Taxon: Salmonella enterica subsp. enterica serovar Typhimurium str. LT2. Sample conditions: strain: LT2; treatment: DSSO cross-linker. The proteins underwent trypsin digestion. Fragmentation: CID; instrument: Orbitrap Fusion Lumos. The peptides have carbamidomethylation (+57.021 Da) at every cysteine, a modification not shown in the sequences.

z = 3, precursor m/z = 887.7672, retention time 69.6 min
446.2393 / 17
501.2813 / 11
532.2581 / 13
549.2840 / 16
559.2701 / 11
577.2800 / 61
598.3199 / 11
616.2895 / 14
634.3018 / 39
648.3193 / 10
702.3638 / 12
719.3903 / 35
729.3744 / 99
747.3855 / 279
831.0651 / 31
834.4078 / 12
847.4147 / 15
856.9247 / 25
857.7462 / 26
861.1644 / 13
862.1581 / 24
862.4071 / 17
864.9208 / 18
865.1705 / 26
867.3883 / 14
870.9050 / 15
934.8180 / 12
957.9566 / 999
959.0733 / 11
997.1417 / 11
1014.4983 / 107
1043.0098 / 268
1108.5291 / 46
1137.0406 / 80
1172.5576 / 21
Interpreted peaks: b5 (446.2393), a6 (549.2840), b6-H2O (559.2701), b6 (577.2800), b7-H2O (616.2895), b7 (634.3018), a8 (719.3903), b8-H2O (729.3744), b8 (747.3855), y24 3+ (831.0651), y8 (834.4078), y18 2+ (957.9566), y19 2+ (1014.4983), y20 2+ (1043.0098), y21 2+ (1108.5291), y22 2+ (1137.0406), y23 2+ (1172.5576)
Peptide call: AVFAGMGLPPITDEEVEAATYAHGSK (prob. 0.90)
Calculated monoisotopic mass: 2660.2792 Da | Precursor mass error: +0.2 ppm | Bond coverage: 8 of 25 | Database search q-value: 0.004 | Termini: one end was not made by the enzyme | Order not shown by the fragments: A1-V2, P9-A18, A19-K26